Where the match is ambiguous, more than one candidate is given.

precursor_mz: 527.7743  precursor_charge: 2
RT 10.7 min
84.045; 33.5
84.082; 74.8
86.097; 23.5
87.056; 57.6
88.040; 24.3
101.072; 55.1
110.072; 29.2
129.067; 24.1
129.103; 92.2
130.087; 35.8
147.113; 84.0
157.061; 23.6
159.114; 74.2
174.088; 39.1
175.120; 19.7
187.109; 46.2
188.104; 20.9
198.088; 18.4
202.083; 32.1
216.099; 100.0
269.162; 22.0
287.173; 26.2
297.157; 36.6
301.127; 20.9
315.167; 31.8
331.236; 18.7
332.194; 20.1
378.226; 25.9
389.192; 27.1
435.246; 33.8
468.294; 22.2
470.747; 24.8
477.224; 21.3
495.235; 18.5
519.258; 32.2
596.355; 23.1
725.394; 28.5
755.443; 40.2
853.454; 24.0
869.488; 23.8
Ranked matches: {"NSQEQHALK": "confident"}
Mods: none
Formula: C43H71N15O16
Theoretical neutral mass: 1053.5203 Da
Error: +13.0 ppm
Matched intensity: 51%
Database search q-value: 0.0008
Residues whose order the peaks leave open: A7-L8
Fragment assignments: 84.045: imm E-H2O, 84.082: imm K-NH3, 86.097: imm L/I, 87.056: a1+, 101.072: imm Q, 110.072: imm H, 129.103: y1-H2O+, 130.087: y1-NH3+, 147.113: y1+, 174.088: a2+, 202.083: b2+, 331.236: y3+, 468.294: y4+, 470.747: y8++, 519.258: prec-NH3++, 596.355: y5+, 725.394: y6+, 853.454: y7+

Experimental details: The biological material was derived from Homo sapiens. Sample details: strain: U2OS Flp-In/T-REx; material: cells, chromatin-enriched fraction; treatment: UV-C irradiation; dose: 20 J/m2; time: 1 h after UV; medium: DMEM with 10% fetal bovine serum. The proteins were cleaved with trypsin. Instrument: Q Exactive; fragmentation: HCD.